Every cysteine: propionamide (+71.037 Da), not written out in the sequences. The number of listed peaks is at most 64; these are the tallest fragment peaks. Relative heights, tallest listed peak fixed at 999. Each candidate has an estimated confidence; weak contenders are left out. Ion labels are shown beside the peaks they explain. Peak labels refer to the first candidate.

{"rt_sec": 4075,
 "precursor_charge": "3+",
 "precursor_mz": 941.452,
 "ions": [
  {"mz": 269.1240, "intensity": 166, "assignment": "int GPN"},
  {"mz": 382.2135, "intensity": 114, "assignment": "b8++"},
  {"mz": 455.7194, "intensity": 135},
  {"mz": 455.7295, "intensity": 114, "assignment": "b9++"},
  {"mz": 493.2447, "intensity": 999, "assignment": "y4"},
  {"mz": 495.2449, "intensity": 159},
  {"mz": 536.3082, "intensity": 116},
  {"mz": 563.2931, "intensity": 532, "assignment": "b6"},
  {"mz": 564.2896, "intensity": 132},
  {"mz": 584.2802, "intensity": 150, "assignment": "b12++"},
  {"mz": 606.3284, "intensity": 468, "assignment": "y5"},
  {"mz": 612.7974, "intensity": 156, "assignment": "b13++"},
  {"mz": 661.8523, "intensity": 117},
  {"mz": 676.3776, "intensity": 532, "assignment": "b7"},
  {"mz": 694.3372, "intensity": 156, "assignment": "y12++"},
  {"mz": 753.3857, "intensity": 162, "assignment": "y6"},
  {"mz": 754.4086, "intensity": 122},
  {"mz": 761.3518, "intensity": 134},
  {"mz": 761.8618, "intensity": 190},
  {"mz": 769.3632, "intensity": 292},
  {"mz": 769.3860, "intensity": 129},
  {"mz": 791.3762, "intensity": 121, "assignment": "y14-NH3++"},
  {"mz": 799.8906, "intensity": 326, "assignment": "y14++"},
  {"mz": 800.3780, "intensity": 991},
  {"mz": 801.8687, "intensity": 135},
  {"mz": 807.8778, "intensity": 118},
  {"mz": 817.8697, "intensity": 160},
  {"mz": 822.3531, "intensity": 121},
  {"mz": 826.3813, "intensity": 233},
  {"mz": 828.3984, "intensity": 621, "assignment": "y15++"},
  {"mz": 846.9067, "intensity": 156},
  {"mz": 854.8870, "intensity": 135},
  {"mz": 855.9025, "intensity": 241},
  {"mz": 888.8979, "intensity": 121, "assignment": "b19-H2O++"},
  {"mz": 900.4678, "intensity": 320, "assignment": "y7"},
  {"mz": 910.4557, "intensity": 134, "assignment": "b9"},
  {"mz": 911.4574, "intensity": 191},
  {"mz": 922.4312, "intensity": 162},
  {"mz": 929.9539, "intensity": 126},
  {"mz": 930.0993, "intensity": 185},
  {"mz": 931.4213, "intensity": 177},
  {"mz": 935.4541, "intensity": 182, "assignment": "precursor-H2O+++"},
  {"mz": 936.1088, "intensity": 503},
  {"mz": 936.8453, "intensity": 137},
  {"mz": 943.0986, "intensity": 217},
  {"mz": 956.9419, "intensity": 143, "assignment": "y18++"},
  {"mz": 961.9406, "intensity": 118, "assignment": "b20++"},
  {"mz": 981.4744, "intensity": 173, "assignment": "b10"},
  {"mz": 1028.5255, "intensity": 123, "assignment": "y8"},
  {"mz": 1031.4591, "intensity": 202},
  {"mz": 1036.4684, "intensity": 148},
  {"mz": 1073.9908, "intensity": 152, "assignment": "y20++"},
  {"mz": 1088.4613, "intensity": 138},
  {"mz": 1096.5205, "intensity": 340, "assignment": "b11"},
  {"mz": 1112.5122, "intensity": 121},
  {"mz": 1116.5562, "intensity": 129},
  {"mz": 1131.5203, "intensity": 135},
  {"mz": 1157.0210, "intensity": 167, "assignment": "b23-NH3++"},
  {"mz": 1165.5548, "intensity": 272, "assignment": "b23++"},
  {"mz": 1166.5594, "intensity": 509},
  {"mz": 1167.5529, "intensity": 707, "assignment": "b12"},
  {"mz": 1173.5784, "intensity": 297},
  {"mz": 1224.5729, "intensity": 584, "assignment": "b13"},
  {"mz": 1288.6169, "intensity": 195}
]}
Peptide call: HTGPGILSM(+15.99)AN(+0.98)AGPNTNGSQFFICTAK [very strong]
Modifications: oxidation on M9 and deamidation on N11
Chemical formula: C121H188N34O40S2
Calculated mass: 2821.3163 Da
Matched intensity: 52%
Backbone bonds with an ion: 14 of 26
Organism: Homo sapiens
Neutral mass: 2821.334 Da
Order not fixed by the main ion series: H1-I6, P14-N15, T16-S19, C24-K27

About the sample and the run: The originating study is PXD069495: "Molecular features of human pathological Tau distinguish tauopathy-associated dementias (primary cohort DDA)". Organism: Homo sapiens. Sample details: material: cerebral cortex; clinical group: chronic traumatic encephalopathy; extract: sarkosyl-insoluble fraction. The peptides come from proteins digested with trypsin. The instrument used was timsTOF Pro.